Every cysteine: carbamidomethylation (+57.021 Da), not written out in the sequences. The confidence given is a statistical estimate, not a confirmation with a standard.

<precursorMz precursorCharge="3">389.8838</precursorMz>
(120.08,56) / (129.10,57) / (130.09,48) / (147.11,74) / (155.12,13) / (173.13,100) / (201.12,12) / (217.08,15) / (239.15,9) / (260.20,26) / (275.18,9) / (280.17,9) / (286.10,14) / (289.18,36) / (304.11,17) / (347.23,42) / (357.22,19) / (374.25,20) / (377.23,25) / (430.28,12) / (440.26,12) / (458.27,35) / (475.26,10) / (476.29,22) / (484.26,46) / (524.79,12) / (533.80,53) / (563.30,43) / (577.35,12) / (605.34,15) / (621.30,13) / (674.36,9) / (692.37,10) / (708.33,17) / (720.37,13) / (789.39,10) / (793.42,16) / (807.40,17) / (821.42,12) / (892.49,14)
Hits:
1. TVRTFSESLK: 0.99
Molecular formula: C51H86N14O17
Precursor error: +0.0 ppm
Explained intensity: 78%
Backbone bonds with an ion: 9 of 9
Neutral mass: 1166.630 Da
Fragment ions: 147.11 [y1], 260.20 [y2], 347.23 [y3], 563.30 [y5], 484.26 [y8^2], 533.80 [y9^2], 201.12 [b2], 357.22 [b3], 458.27 [b4], 605.34 [b5], 692.37 [b6], 821.42 [b7], 129.10 [y1-H2O], 130.09 [y1-NH3], 475.26 [y8-H2O^2], 524.79 [y9-H2O^2], 440.26 [b4-H2O], 674.36 [b6-H2O], 173.13 [a2], 430.28 [a4], 577.35 [a5], 793.42 [a7], 217.08 [int SE], 286.10 [int SES-H2O], 304.11 [int SES], 120.08 [Imm-F]

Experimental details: Experimental condition: run type: standard. The fragments were produced by HCD. No biological sample was used; the peptides were synthesised.